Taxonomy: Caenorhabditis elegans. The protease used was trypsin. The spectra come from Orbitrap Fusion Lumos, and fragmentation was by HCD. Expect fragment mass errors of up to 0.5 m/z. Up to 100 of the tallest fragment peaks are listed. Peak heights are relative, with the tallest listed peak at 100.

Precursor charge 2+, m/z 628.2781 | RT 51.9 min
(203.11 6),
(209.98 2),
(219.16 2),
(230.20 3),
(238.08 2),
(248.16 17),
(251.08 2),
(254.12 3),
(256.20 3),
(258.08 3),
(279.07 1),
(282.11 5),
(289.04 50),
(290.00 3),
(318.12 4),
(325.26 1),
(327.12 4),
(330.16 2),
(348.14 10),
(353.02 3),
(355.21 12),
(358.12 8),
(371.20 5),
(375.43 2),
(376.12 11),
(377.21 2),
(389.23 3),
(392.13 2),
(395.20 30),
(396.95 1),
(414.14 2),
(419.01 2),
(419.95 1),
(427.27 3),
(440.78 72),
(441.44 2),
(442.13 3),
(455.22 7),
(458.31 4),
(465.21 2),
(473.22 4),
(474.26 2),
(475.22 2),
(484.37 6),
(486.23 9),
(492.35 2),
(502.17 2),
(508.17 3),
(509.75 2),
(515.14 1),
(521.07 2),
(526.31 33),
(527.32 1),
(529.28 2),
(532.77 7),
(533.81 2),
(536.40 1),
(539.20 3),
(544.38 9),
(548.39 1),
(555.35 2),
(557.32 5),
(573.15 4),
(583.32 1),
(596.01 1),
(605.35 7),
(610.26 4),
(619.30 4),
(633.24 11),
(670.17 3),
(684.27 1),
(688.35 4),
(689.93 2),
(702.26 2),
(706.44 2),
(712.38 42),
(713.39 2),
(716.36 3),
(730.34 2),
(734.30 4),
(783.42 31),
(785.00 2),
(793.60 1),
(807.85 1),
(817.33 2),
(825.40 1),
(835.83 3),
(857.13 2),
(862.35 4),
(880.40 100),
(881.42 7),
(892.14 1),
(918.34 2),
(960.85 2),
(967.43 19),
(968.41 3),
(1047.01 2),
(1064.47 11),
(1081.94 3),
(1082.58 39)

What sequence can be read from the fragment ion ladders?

With a charge of 2+, the precursor at m/z 628.2781 amounts to 1254.542 Da as a neutral molecule.

y series from the C-terminal end, starting value H2O + H+ (19.018):
y2 248.16: +229.14 = tentatively D + N, or K/Q + T, order unknown
y3 395.20: +147.04 = F
y4 526.31: +131.11 = M
y5 712.38: +186.07 = W
y6 783.42: +71.04 = A
y7 880.40: +96.98 = P
y8 967.43: +87.03 = S
y9 1082.58: +115.15 = D
From the end of the y ladder to the whole peptide (MH+): 172.97 = residues left unassigned

b-ion series, N-terminus onward, starting at 1.007 (a proton):
b2 289.04: +288.03 = tentatively C(+57.02) + K/Q, order unknown
b3 376.12: +87.08 = S
b4 473.22: +97.10 = P
b5 544.38: +71.16 = A
b6 730.34: +185.96 = W

Reading, N- to C-terminus: (172.97 Da)DSPAWMF(229.14 Da) (unresolved stretches are given as masses).

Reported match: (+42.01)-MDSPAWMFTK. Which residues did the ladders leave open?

172.97: (+42.01)-M, 173.051 by calculation
229.14: TK, 229.143 by calculation
Total: 1254.541 Da calculated, 1254.542 Da from the precursor.

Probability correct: 0.99
Matched peaks: y2-H2O (230.20), y2 (248.16), b2 (289.04), a3 (348.14), b3-H2O (358.12), b3 (376.12), y3 (395.20), y7++ (440.78), b4-H2O (455.22), b4 (473.22), b4 13C (474.26), y8++ (484.37), y4-H2O (508.17), y4 (526.31), y4 13C (527.32), b5 (544.38), precursor-H2O++ (619.30), y5 (712.38), y5 13C (713.39), b6 (730.34), y6 (783.42), y7-H2O (862.35), y7 (880.40), y7 13C (881.42), y8 (967.43), y8 13C (968.41), y9-H2O (1064.47), y9 (1082.58)